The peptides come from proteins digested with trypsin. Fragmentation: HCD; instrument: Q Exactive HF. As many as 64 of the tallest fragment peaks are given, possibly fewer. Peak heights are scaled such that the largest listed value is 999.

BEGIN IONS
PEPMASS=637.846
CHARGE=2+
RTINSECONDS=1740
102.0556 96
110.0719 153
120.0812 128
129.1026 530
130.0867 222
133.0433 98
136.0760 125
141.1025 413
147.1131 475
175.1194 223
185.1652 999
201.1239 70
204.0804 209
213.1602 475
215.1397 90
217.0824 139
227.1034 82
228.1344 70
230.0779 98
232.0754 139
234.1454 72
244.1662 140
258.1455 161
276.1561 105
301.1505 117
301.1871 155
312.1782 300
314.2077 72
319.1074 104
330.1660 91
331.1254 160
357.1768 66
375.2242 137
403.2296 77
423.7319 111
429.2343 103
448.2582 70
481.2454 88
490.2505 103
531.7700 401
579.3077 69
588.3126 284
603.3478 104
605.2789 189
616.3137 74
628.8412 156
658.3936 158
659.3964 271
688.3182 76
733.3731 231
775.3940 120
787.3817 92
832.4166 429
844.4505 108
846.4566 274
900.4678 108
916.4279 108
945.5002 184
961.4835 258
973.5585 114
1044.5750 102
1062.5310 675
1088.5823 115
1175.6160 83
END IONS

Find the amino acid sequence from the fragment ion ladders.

Taking the precursor at m/z 637.846 with its charge of 2+, we get a neutral mass of 1273.677 Da.

y series, C-terminal residue first, counted from water plus a proton (19.018):
y1 147.1131: +128.0953 = K
y2 276.1561: +129.0430 = E
y3 375.2242: +99.0681 = V
y4 490.2505: +115.0263 = D
y5 605.2789: +115.0284 = D
y6 733.3731: +128.0942 = K
y7 846.4566: +113.0835 = L/I
y8 961.4835: +115.0269 = D
y9 1062.5310: +101.0475 = T
y10 1175.6160: +113.0850 = L/I
Remaining mass between the last y ion and MH+: 99.07 = V

The b ions, taken from the N-terminus, build up from a proton (1.007):
b2 213.1602: +212.1529 = tentatively L/I + V, order unknown
b3 314.2077: +101.0475 = T
b4 429.2343: +115.0266 = D
b(n) 900.4678: +471.2335 = a gap, left open
Gap between the last b ion and the whole peptide (MH+, less water): 356.21 = a gap, left open

It matches VLTDLKDDVEK, which is 1273.677 Da by calculation. The masses do not tell L from I, so that choice is not read from the ladders.

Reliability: 99%
Matched peaks: 102.0556 = Imm-E, 129.1026 = y1-H2O+, 130.0867 = y1-NH3+, 147.1131 = y1+, 185.1652 = a2+, 213.1602 = b2+, 215.1397 = internal LT, 217.0824 = internal TD, 258.1455 = y2-H2O+, 276.1561 = y2+, 314.2077 = b3+, 330.1660 = internal LTD, 375.2242 = y3+, 423.7319 = y7++, 429.2343 = b4+, 481.2454 = y8++, 490.2505 = y4+, 531.7700 = y9++, 579.3077 = y10-H2O++, 588.3126 = y10++, 605.2789 = y5+, 628.8412 = precursor-H2O++, 733.3731 = y6+, 846.4566 = y7+, 900.4678 = b8+, 961.4835 = y8+, 1062.5310 = y9+, 1175.6160 = y10+